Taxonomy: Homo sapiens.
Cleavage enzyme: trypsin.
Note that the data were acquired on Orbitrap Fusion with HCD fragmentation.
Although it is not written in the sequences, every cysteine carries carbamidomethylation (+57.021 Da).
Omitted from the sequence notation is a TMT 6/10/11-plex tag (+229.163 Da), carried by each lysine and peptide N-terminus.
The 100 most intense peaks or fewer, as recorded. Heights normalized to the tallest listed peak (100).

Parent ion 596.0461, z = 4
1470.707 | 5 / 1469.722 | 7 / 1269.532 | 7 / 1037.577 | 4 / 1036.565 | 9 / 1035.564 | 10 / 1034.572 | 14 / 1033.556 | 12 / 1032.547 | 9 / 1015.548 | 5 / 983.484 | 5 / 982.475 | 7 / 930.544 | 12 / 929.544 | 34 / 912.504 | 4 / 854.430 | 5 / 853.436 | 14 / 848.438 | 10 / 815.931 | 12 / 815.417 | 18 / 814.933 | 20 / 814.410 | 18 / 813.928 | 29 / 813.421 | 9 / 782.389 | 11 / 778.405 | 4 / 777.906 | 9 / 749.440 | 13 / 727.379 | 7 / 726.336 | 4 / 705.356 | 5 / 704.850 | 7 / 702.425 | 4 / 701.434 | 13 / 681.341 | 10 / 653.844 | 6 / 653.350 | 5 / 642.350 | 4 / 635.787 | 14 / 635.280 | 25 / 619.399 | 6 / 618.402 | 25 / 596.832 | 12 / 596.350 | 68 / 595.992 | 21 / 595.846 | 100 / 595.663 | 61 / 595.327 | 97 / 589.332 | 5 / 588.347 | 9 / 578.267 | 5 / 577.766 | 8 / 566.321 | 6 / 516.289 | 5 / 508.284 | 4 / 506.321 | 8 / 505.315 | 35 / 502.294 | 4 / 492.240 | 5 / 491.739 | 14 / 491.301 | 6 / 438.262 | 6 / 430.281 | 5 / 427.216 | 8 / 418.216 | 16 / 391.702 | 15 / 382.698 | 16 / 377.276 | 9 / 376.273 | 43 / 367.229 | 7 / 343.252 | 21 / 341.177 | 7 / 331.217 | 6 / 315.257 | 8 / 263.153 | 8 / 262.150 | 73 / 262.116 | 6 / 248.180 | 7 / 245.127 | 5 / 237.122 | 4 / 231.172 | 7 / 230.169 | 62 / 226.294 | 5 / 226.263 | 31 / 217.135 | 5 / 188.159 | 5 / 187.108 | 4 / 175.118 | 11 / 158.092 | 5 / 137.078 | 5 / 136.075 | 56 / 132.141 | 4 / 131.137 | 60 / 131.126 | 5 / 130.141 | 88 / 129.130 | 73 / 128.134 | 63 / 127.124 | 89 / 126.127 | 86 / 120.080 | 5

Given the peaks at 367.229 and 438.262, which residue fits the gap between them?
The gap is 71.033, which matches alanine (A), residue mass 71.037.

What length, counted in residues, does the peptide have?
Peptide length = 17 residues.

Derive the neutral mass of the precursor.
A neutral mass of 2380.155 Da follows from (m/z − 1.00728) × 4.

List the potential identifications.
HAQDTAEGDDVTYMLEK (99%)

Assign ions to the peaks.
y1 376.273
y2 505.315
y3 618.402
y4 749.440
y5 912.504
b1 367.229
b2 438.262
b3 566.321
b4 681.341
b4++ 341.177
b5 782.389
b5++ 391.702
b6 853.436
b6++ 427.216
b7 982.475
b7++ 491.739
b9++ 577.766
b10 1269.532
b10++ 635.280
b5-H2O++ 382.698
b6-H2O++ 418.216
b12-H2O++ 726.336
a4 653.350
Y immonium 136.075
tag ion 230.169
reporter ion 126.127
reporter ion 127.124
reporter ion 128.134
reporter ion 129.130
reporter ion 130.141
reporter ion 131.137
reporter ion 13C 132.141
Y immonium 13C 137.078
tag ion 13C 231.172
y1 13C 377.276
b7++ 13C 492.240
y2 13C 506.321
b9++ 13C 578.267
b10++ 13C 635.787
b7 13C 983.484